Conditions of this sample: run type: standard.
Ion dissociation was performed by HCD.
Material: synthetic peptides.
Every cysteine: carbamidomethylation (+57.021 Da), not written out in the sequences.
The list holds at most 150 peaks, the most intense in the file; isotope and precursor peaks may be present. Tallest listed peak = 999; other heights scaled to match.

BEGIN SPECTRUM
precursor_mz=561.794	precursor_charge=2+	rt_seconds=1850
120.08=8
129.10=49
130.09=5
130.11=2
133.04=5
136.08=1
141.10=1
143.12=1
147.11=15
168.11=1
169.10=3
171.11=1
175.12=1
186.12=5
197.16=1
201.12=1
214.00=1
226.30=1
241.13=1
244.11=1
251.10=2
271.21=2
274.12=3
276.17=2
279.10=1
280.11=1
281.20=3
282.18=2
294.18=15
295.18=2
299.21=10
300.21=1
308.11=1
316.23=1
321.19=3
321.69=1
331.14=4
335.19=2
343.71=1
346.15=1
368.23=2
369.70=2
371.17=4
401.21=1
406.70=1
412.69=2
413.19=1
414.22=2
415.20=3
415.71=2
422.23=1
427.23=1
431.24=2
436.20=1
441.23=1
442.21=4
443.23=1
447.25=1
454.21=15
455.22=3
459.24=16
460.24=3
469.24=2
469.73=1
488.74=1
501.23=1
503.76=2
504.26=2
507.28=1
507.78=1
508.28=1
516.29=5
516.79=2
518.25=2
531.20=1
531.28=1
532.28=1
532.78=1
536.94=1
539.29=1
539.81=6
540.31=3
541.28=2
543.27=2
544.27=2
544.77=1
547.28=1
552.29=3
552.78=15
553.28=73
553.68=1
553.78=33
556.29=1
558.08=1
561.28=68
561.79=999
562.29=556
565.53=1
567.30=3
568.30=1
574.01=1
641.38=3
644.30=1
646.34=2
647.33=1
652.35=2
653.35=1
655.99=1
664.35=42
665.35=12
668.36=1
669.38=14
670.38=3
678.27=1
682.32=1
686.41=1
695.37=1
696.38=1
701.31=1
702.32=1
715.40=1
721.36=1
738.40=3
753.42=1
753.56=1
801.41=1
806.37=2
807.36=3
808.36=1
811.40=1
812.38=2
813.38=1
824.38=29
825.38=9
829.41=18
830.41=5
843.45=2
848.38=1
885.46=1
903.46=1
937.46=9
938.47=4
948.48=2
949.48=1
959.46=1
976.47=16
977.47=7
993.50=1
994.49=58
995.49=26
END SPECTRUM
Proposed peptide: KGICPICFK
Estimated confidence: firm
PTMs: only the fixed ones; Intensity explained: 92%; Neutral mass: 1121.573 Da
Fragment ions: 147.11: y_1 | 294.18: y_2 | 454.21: y_3 | 567.30: y_4 | 664.35: y_5 | 824.38: y_6 | 412.69: y_6^2 | 937.46: y_7 | 469.24: y_7^2 | 994.49: y_8 | 186.12: b_2 | 299.21: b_3 | 459.24: b_4 | 556.29: b_5 | 669.38: b_6 | 335.19: b_6^2 | 829.41: b_7 | 415.20: b_7^2 | 976.47: b_8 | 488.74: b_8^2 | 129.10: y_1-18 | 130.09: y_1-17 | 276.17: y_2-18 | 436.20: y_3-18 | 807.36: y_6-17 | 168.11: b_2-18 | 169.10: b_2-17 | 281.20: b_3-18 | 282.18: b_3-17 | 441.23: b_4-18 | 442.21: b_4-17 | 652.35: b_6-17 | 811.40: b_7-18 | 812.38: b_7-17 | 271.21: a_3 | 431.24: a_4 | 641.38: a_6 | 801.41: a_7 | 948.48: a_8 | 553.28: precursor-17^2 | 561.79: precursor^2 | 143.12: int(GI-28) | 171.11: int(GI) | 274.12: int(IC) | 280.11: int(CF-28) | 308.11: int(CF) | 331.14: int(GIC) | 371.17: int(ICP) | 518.25: int(PICF) | 120.08: imm(F) | 133.04: imm(C(cam)) | 130.11: y_1-18 M+1 | 295.18: y_2 M+1 | 300.21: b_3 M+1 | 413.19: y_6^2 M+1 | 415.71: b_7^2 M+1 | 455.22: y_3 M+1 | 460.24: b_4 M+1 | 469.73: y_7^2 M+1 | 553.78: precursor-17^2 M+1 | 562.29: precursor^2 M+1 | 568.30: y_4 M+1 | 653.35: b_6-17 M+1 | 665.35: y_5 M+1 | 670.38: b_6 M+1 | 808.36: y_6-17 M+1 | 813.38: b_7-17 M+1 | 825.38: y_6 M+1 | 830.41: b_7 M+1 | 938.47: y_7 M+1 | 949.48: a_8 M+1 | 977.47: b_8 M+1 | 995.49: y_8 M+1